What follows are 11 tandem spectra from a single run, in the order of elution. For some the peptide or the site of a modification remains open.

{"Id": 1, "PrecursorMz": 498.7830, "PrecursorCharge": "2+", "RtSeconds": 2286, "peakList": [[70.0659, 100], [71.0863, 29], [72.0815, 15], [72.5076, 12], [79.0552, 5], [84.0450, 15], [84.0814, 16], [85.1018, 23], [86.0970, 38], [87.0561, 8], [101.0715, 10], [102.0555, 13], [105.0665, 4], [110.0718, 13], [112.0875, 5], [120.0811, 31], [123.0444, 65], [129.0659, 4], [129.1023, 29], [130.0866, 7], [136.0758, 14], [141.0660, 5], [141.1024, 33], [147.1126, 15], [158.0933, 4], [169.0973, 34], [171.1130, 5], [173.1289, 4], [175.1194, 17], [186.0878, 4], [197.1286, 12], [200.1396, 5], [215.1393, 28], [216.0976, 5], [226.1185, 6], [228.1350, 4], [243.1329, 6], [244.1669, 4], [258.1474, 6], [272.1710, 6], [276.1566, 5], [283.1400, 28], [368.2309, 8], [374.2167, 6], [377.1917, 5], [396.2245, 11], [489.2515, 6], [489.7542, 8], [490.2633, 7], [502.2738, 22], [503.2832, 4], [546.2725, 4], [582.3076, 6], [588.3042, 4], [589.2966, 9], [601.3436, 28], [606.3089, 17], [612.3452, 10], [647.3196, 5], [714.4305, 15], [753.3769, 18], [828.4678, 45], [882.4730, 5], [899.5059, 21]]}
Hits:
1) PANLVQAQR, probability 0.99
Formula: C42H73N15O13
Peak labels:
70.0659  P immonium
828.4678  y7
86.0970  L/I immonium
169.0973  b2
141.1024  a2
601.3436  y5
283.1400  b3
502.2738  y4
899.5059  y8
175.1194  y1
714.4305  y6
72.0815  V immonium
84.0450  Q-NH3 immonium
396.2245  b4
101.0715  Q immonium
87.0561  N immonium
368.2309  a4
374.2167  y3
200.1396  int. NL-CO
882.4730  y8-NH3
112.0875  R-NH3 immonium
186.0878  int. AN
228.1350  int. NL
158.0933  y1-NH3

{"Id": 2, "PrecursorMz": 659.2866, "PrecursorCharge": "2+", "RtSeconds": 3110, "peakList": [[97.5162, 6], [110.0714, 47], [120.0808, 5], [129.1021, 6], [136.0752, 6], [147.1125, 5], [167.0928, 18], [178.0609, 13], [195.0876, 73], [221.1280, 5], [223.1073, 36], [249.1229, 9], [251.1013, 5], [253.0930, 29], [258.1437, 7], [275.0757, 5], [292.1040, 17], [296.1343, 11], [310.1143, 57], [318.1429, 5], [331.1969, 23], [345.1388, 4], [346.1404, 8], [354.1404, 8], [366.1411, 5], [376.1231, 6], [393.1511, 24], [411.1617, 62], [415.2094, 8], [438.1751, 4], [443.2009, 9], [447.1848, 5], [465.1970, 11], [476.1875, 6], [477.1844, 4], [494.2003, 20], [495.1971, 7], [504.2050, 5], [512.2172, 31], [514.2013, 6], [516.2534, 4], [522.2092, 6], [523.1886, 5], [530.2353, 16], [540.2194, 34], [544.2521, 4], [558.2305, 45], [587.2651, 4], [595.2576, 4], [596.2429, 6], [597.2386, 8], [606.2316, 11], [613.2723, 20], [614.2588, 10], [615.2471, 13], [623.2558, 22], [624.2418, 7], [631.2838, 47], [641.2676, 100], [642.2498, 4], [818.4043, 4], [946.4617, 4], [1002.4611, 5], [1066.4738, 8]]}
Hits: no confident match

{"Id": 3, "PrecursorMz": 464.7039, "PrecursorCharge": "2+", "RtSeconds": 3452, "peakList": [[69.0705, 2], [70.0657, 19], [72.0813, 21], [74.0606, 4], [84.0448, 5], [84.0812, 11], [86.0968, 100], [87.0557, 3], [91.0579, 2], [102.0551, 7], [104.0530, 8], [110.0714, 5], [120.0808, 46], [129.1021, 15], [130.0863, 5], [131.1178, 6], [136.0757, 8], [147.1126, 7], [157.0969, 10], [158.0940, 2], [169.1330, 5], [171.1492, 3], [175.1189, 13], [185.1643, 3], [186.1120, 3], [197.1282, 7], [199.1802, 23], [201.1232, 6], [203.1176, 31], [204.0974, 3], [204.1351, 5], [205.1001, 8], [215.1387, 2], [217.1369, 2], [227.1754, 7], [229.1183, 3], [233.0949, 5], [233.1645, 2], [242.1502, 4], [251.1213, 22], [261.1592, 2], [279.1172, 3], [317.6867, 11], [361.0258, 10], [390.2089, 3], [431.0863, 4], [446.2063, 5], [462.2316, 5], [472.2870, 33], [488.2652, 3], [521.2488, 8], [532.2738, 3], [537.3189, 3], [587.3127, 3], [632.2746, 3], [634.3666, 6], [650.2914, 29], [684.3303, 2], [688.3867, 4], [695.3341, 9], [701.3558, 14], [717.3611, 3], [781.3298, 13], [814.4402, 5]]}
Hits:
1) FMEMNTR, probability 0.85
Formula: C38H61N11O12S2
Peak labels:
120.0808  F immonium
650.2914  y5
251.1213  a2
175.1189  y1
781.3298  y6
521.2488  y4
104.0530  M immonium
102.0551  E immonium
84.0448  E-H2O immonium
74.0606  T immonium
279.1172  b2
632.2746  y5-H2O
87.0557  N immonium
390.2089  y3
158.0940  y1-NH3

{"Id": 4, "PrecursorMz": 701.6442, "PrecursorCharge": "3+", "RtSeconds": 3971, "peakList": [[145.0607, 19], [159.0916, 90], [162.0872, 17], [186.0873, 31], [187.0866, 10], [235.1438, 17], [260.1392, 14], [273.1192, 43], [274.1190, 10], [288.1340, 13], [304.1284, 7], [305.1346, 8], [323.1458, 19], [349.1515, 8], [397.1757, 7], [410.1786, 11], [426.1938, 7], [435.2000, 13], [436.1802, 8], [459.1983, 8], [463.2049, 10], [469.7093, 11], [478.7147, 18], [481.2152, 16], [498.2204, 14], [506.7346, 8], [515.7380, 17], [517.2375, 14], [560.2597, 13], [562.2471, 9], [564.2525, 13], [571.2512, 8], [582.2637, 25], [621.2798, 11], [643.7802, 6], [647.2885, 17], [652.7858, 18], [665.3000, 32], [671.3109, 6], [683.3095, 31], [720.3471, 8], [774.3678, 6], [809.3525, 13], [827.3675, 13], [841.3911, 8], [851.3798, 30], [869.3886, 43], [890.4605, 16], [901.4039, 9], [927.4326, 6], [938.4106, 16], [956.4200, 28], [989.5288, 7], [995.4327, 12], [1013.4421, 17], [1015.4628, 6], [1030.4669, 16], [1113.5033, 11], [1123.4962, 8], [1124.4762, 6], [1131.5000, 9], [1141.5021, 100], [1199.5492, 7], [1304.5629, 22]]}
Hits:
1) RGSESPGTEAN(deam)GNAYDFTTK, probability 0.65
Peak labels:
517.2375  b5
1131.5000  y10
901.4039  b9
774.3678  y6
671.3109  b7

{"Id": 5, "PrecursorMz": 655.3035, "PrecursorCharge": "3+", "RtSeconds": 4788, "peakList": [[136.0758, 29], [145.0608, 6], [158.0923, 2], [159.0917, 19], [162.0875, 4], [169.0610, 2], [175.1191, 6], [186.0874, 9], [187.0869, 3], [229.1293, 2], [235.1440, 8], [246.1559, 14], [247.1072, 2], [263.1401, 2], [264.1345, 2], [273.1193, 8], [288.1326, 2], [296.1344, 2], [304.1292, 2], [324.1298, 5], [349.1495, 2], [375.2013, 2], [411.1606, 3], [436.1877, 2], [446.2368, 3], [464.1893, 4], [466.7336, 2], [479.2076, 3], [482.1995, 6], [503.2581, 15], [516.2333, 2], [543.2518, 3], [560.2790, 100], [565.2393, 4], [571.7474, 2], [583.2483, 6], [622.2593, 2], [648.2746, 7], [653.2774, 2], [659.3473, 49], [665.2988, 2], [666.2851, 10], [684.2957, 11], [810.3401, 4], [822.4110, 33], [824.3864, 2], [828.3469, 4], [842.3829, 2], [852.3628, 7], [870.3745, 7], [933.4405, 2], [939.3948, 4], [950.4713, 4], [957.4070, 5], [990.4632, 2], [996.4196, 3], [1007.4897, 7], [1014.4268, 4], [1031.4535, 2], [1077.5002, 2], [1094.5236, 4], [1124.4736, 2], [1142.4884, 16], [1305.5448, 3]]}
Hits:
1) N(deam)AHSATTWSGQYVGGAEAR, probability 0.95
Formula: C83H122N26O30
Peak labels:
560.2790  y6
659.3473  y7
822.4110  y8
136.0758  Y immonium
159.0917  W immonium
1142.4884  b11
503.2581  y5
246.1559  y2
684.2957  b7
666.2851  b7-H2O
186.0874  int. GQ
273.1193  int. SGQ
235.1440  int. YV-CO
870.3745  b8
852.3628  b8-H2O
1007.4897  y10
583.2483  b6
145.0608  int. SG
482.1995  b5
175.1191  y1
957.4070  b9
324.1298  b3
1094.5236  y11
464.1893  b5-H2O
950.4713  y9
565.2393  b6-H2O
939.3948  b9-H2O
1014.4268  b10
1305.5448  b12
543.2518  y6-NH3
479.2076  b9 2+
446.2368  y4
411.1606  b4
996.4196  b10-H2O
842.3829  a8
349.1495  int. GQY
375.2013  y3
296.1344  a3
229.1293  y2-NH3
466.7336  y9-H2O 2+
158.0923  y1-NH3
990.4632  y10-NH3
263.1401  int. YV
169.0610  b2-H2O
933.4405  y9-NH3
288.1326  int. TW
1077.5002  y11-NH3
1124.4736  b11-H2O
653.2774  b12 2+
571.7474  b11 2+

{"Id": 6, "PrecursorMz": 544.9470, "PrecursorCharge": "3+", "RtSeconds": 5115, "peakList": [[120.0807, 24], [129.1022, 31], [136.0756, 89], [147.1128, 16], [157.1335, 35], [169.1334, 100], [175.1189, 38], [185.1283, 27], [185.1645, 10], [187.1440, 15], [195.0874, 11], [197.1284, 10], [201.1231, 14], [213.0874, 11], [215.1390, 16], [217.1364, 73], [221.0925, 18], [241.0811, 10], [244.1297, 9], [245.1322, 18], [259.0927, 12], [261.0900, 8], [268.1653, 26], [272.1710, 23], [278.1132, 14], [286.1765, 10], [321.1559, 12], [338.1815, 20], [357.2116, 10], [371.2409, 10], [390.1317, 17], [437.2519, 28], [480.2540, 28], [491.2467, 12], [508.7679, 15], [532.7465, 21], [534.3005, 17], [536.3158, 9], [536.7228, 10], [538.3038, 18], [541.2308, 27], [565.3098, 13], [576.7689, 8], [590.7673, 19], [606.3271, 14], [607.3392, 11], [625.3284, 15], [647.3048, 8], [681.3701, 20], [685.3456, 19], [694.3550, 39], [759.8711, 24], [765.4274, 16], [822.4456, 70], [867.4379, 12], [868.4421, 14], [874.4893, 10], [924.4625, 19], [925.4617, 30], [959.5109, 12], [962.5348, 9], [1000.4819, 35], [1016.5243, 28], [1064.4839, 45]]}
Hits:
1) LMEEIGHGASAVVYR with an M+1 precursor, probability 0.99
Formula: C71H114N20O22S
Peak labels:
136.0756  Y immonium
217.1364  a2
822.4456  y8
694.3550  y13 2+
175.1189  y1
1016.5243  y10
437.2519  y3
480.2540  y9 2+
759.8711  y14 2+
338.1815  y2
685.3456  y13-H2O 2+
245.1322  b2
390.1317  int. MEE
765.4274  y7
508.7679  y10 2+
565.3098  y11 2+
959.5109  y9
321.1559  y2-NH3
357.2116  int. SAVV
536.3158  y4

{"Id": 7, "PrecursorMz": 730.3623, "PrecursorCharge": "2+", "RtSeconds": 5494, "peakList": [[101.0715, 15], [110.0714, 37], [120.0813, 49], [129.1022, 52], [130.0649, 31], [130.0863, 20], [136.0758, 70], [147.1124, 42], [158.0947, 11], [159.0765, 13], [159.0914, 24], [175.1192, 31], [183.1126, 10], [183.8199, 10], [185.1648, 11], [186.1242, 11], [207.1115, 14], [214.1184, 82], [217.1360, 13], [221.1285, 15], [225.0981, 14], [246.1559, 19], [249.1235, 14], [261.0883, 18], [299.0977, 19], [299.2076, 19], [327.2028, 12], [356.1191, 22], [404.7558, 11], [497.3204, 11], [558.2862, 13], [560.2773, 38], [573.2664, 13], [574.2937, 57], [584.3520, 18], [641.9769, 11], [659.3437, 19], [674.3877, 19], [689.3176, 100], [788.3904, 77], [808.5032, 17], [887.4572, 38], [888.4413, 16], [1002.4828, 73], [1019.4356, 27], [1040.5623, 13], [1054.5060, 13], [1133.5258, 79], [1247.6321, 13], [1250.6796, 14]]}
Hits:
1) GGVIMDVVN(deam)AEQAR, probability 0.99
Formula: C60H102N18O22S
Peak labels:
689.3176  y6
214.1184  b3
1133.5258  y10
788.3904  y7
1002.4828  y9
574.2937  y5
887.4572  y8
175.1192  y1
246.1559  y2
299.2076  a4
101.0715  Q immonium
573.2664  b6
327.2028  b4
158.0947  y1-NH3
186.1242  a3

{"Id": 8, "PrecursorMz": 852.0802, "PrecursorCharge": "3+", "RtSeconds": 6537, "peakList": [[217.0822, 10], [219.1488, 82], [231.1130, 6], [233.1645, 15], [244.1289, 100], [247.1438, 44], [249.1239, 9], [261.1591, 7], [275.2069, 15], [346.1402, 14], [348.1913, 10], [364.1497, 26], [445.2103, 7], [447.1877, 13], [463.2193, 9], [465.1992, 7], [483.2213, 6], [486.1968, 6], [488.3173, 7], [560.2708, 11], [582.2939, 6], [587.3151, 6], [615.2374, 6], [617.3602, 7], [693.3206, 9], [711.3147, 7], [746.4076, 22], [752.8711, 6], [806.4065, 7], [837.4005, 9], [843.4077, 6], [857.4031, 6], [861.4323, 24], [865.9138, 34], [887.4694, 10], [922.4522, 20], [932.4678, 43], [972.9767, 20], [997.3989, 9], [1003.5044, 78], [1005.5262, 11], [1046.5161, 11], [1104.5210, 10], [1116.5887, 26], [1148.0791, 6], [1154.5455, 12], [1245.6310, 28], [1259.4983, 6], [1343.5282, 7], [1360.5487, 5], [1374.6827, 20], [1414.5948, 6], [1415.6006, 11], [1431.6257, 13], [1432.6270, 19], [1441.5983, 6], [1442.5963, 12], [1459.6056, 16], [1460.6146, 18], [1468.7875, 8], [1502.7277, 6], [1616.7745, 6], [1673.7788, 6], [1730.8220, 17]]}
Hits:
1) VFTDFTLGGNQEEIAADEENVKK, probability 0.99
Formula: C111H172N28O41
Peak labels:
219.1488  a2
1003.5044  y9
247.1438  b2
932.4678  y8
865.9138  y16 2+
1245.6310  y11
364.1497  int. FTD
1116.5887  y10
861.4323  y7
746.4076  y6
972.9767  y18 2+
1374.6827  y12
922.4522  y17 2+
1730.8220  y16
275.2069  y2
346.1402  int. FTD-H2O
1154.5455  y21 2+
1046.5161  y19 2+
348.1913  b3
217.0822  int. TD
693.3206  b6-H2O
249.1239  int. FT
463.2193  b4
837.4005  y15 2+
806.4065  b7-H2O
445.2103  b4-H2O
488.3173  y4
465.1992  int. TDFT
617.3602  y5
1673.7788  y15
1502.7277  y13
1616.7745  y14
857.4031  y16-NH3 2+
231.1130  int. FT-H2O

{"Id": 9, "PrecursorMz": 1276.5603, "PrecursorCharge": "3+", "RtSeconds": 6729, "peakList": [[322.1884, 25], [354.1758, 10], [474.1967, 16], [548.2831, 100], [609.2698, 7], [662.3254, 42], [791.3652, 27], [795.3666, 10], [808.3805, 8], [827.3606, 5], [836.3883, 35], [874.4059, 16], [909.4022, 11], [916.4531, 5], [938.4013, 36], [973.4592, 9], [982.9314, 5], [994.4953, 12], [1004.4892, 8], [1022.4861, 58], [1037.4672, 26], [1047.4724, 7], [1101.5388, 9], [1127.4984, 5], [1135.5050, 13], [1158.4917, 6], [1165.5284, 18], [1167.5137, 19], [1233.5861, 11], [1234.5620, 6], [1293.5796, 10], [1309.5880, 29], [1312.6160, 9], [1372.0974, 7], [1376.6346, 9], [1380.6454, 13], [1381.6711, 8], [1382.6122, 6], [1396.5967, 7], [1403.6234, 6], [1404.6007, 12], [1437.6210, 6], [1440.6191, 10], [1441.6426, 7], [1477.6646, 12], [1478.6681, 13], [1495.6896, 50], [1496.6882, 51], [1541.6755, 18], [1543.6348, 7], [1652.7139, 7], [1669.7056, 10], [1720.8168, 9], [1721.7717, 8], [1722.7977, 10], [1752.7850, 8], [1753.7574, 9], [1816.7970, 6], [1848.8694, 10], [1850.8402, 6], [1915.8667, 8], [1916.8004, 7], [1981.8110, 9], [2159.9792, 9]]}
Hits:
1) SVPTGSHEGGLPNFDPQQYMQTM(diox)QQVM(ox)ENPEFR, probability 0.50
2) SVPTGSHEGGLPNFDPQQYM(diox)QTMQQVM(ox)ENPEFR, probability 0.40
Positional isomers that this scan does not fully resolve.
Peak labels (top candidate):
548.2831  y4
1022.4861  b11
1496.6882  b15 isotope
1495.6896  b15
662.3254  y5
938.4013  y7
791.3652  y6
1037.4672  y8
322.1884  y2
1165.5284  y9
874.4059  y7-CH4SO
474.1967  int. PNFD
1478.6681  b15-NH3
1380.6454  b14
1477.6646  b15-H2O
994.4953  a11
909.4022  b10
1233.5861  b13
795.3666  b8
354.1758  int. PQQ
1848.8694  b18
1293.5796  y10
1753.7574  b31 2+
1101.5388  b12-H2O
1720.8168  b17
1004.4892  b11-H2O
1816.7970  y14
1403.6234  y22 2+
1158.4917  y18-NH3 2+
1127.4984  b21-NH3 2+

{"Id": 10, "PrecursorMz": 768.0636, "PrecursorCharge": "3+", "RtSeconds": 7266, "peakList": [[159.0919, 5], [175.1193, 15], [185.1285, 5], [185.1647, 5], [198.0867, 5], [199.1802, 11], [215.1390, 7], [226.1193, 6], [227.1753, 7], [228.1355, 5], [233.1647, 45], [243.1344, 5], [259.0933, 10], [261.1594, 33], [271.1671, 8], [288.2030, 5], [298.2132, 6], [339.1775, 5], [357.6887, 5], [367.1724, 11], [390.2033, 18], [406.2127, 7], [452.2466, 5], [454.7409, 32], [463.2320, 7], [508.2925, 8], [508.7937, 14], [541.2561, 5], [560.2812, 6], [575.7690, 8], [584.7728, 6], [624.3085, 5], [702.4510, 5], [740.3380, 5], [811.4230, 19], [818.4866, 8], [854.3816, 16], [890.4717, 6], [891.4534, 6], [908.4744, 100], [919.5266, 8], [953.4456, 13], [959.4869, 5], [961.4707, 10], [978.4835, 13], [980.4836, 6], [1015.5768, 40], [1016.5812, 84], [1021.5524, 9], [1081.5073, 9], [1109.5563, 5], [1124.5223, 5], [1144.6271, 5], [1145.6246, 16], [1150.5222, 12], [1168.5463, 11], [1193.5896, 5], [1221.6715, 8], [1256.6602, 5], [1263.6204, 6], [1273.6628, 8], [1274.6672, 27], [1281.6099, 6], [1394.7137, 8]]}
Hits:
1) ASAHPFENVQSLLPPHSW(ox)LR, probability 0.70
Peak labels:
908.4744  y7
454.7409  y7 2+
811.4230  y6
854.3816  b8
175.1193  y1
953.4456  b9
1150.5222  b11-H2O
367.1724  b4
199.1802  int. LL-CO
1168.5463  b11
1021.5524  y8
1081.5073  b10
1221.6715  y10
575.7690  b11-H2O 2+
1394.7137  b13
406.2127  y6 2+
227.1753  int. LL
560.2812  y4-NH3
890.4717  y7-H2O
1263.6204  b12-H2O
1281.6099  b12
891.4534  y7-NH3
584.7728  b11 2+
288.2030  y2
740.3380  b7
159.0919  W immonium
339.1775  a4
541.2561  b10 2+
357.6887  y5 2+
228.1355  int. VQ

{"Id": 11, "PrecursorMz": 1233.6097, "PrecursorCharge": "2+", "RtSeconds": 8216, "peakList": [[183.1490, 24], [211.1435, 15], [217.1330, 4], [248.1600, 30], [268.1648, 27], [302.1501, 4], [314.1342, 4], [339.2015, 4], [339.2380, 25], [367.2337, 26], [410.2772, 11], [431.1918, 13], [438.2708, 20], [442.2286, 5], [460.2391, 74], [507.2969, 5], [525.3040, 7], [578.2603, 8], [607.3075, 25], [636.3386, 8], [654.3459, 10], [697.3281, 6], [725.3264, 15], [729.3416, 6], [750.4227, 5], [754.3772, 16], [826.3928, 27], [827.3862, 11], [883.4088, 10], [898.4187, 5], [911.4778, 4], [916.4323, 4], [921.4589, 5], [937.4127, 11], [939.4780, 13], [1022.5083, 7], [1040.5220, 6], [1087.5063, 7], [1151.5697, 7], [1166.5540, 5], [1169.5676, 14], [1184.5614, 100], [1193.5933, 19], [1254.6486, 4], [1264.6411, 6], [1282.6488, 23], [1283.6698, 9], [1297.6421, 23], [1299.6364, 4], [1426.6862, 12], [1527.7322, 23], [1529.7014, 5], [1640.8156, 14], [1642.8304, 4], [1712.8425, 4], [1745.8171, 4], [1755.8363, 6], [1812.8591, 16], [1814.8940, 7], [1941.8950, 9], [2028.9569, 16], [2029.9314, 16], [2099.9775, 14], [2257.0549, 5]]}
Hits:
1) PIGVASEGDITELPGFEFFPDTK, probability 0.99
Formula: C114H168N24O37
Peak labels:
1184.5614  y10
460.2391  y4
248.1600  y2
268.1648  b3
826.3928  b9
367.2337  b4
607.3075  y5
339.2380  a4
183.1490  a2
1297.6421  y11
1282.6488  b13
1527.7322  y13
438.2708  b5
754.3772  y6
1812.8591  y16
2028.9569  y18
211.1435  b2
725.3264  int. PGFEFF
1169.5676  b12
1640.8156  y14
2099.9775  y19
431.1918  int. PGFE
939.4780  b10
1426.6862  y12
410.2772  a5
654.3459  b7
1941.8950  y17
636.3386  b7-H2O
578.2603  int. PGFEF
525.3040  b6
1022.5083  b11-H2O
1087.5063  y9
1040.5220  b11
1755.8363  y15
1264.6411  b13-H2O
442.2286  y4-H2O
898.4187  y16-NH3 2+
1166.5540  y10-H2O
921.4589  b10-H2O
507.2969  b6-H2O
302.1501  int. PGF
1712.8425  b17
911.4778  a10
314.1342  int. PDT
1254.6486  a13

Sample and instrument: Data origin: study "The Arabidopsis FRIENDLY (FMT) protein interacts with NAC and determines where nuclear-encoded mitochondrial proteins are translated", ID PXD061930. Sample organism: Arabidopsis thaliana. The study asks which proteins are near the Arabidopsis FRIENDLY (FMT) protein during translation, using TurboID proximity labelling. Seedlings expressing Turbo-FMT or the Turbo-YFP control were labelled with biotin, with or without prior cycloheximide to block translation. Biotinylated proteins were purified and identified by LC-MS/MS. Sample details: material: seedlings; time: 8 days growth, 6 h biotin labelling; medium: liquid medium; extract: streptavidin-purified biotinylated proteins, on-bead trypsin digest. Digestion of the proteins employed trypsin. Acquisition was done on Q Exactive Plus.